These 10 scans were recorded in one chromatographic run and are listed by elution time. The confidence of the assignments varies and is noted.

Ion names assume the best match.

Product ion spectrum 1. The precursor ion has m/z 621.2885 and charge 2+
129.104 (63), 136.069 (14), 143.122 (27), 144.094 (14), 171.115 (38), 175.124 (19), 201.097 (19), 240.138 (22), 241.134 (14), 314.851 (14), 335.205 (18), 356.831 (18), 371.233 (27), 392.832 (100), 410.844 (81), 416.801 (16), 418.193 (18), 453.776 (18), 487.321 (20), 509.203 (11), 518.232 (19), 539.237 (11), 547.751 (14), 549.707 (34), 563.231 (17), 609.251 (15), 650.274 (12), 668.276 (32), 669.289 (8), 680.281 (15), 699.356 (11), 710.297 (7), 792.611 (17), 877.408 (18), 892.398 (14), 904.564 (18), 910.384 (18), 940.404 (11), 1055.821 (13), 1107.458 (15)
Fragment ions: none
Top candidate: none found
Observed mass: 1240.562 Da

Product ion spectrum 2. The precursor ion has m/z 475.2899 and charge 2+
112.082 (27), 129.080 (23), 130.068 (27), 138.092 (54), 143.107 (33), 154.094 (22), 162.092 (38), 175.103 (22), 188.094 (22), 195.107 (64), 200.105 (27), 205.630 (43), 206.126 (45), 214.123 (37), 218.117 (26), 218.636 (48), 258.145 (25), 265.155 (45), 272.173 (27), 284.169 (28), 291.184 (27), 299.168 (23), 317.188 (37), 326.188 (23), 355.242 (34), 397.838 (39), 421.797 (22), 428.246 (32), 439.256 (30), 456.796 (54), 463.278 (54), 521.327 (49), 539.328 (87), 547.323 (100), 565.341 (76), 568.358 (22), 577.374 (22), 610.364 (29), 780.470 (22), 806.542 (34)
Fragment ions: none
Top candidate: no peptide assigned
Observed mass: 948.565 Da

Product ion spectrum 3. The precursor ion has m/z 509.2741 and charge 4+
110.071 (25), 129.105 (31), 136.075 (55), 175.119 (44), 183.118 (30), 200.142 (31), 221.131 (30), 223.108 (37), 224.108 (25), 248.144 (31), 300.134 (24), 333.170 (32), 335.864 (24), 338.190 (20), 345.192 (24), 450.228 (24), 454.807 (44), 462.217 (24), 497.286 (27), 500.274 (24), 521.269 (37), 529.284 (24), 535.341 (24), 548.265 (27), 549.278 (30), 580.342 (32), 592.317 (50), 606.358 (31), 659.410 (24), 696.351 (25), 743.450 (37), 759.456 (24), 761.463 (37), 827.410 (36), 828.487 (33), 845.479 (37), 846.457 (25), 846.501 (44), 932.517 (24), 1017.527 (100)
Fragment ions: 175.119: y(1), 200.142: a(2), 345.192: y(3)-H2O, 450.228: y(4), 500.274: b(9)++, 521.269: y(5), 1017.527: y(11)-H2O
Top candidate: NLVSEAEKKSAATLAASTSR [60%]
Observed mass: 2033.067 Da

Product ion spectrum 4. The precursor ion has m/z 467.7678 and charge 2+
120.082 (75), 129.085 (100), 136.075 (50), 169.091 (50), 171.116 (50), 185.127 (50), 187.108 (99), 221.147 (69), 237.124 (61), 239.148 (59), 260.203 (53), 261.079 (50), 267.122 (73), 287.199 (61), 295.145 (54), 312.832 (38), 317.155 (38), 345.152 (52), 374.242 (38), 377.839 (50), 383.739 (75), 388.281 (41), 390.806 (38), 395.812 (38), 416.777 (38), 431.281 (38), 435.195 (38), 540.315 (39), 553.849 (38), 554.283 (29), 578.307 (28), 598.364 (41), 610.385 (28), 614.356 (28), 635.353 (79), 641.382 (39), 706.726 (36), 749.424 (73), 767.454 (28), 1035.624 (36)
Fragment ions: none
Top candidate: none found
Observed mass: 933.521 Da

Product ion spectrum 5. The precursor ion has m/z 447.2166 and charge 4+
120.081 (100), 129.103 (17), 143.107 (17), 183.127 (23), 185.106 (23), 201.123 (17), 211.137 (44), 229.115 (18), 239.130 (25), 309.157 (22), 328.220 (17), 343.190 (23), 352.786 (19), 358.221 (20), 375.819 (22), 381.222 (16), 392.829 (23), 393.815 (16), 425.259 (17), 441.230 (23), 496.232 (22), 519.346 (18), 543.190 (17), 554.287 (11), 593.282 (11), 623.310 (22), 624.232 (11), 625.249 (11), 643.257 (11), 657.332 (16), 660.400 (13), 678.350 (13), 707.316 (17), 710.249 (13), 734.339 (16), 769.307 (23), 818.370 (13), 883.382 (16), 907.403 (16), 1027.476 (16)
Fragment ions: none
Top candidate: no confident match
Observed mass: 1784.837 Da

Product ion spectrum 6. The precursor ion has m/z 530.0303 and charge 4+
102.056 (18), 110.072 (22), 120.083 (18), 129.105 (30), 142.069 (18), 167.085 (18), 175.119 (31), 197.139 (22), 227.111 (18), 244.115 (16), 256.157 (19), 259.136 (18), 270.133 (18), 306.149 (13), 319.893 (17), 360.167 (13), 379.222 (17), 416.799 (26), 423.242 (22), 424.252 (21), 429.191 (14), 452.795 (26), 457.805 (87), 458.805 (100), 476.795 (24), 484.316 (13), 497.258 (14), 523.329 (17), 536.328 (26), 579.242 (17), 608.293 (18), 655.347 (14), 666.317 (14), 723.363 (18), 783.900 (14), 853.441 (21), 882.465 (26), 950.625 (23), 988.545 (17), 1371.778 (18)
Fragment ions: none
Top candidate: none found
Observed mass: 2116.092 Da

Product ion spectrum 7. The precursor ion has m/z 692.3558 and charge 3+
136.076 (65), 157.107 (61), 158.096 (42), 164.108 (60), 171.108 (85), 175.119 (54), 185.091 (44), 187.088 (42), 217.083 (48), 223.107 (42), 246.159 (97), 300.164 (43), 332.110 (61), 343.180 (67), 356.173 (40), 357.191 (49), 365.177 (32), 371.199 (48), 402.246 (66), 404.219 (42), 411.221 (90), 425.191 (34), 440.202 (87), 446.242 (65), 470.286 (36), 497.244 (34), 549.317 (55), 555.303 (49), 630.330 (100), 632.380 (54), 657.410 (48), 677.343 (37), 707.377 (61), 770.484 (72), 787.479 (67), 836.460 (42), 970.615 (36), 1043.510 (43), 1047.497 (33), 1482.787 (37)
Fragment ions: 175.119: y(1), 217.083: b(2), 332.110: b(3), 657.410: y(6), 770.484: y(7), 970.615: y(9)
Top candidate: TDDVAGDGTTTATVLAQALVR [90%]
Observed mass: 2074.046 Da

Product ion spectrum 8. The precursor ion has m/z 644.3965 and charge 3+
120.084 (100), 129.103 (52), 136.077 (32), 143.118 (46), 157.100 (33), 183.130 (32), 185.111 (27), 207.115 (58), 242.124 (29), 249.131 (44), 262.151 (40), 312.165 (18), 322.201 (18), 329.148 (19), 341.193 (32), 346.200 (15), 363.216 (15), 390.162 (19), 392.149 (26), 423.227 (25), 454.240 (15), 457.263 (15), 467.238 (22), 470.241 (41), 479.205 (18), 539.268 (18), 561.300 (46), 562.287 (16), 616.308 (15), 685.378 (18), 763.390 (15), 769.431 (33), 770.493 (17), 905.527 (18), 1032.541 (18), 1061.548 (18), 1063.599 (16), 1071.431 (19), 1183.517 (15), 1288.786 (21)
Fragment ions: none
Top candidate: unknown
Observed mass: 1930.168 Da

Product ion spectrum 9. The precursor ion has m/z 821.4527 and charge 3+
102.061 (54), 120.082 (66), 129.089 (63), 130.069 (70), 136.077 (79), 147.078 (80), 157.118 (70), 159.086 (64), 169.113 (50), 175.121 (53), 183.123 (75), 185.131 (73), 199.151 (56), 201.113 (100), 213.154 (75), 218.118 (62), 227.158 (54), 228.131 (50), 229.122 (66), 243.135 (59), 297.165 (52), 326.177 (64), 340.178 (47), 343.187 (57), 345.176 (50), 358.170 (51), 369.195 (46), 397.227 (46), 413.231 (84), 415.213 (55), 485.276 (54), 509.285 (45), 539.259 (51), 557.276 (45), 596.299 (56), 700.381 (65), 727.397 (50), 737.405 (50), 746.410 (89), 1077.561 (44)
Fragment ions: 147.078: y(1), 485.276: b(6), 596.299: b(7)-H2O, 727.397: b(8)
Top candidate: SAVGVAELPLNSPVEVEVIVEIAQ [60%]
Observed mass: 2461.336 Da

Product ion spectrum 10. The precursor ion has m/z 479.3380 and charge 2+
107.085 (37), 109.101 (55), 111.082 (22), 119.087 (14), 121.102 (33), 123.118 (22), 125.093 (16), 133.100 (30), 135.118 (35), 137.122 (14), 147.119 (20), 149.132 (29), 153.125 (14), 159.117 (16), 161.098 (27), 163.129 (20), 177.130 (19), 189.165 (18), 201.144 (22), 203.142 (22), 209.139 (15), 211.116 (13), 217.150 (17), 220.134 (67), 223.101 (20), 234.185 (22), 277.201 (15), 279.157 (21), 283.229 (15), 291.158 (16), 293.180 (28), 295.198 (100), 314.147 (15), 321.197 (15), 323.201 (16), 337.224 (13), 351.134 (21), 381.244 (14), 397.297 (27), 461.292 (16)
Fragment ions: none
Top candidate: no confident match
Observed mass: 956.661 Da

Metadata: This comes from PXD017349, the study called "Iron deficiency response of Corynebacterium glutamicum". Taxonomy: Corynebacterium glutamicum ATCC 13032. The sample: strain: ATCC 13032; genotype: wild type; material: cells; medium: glucose minimal medium; time: late exponential phase; treatment: regular iron; dose: 36 µM iron. The proteins had been digested by trypsin. The instrument used was TripleTOF 6600.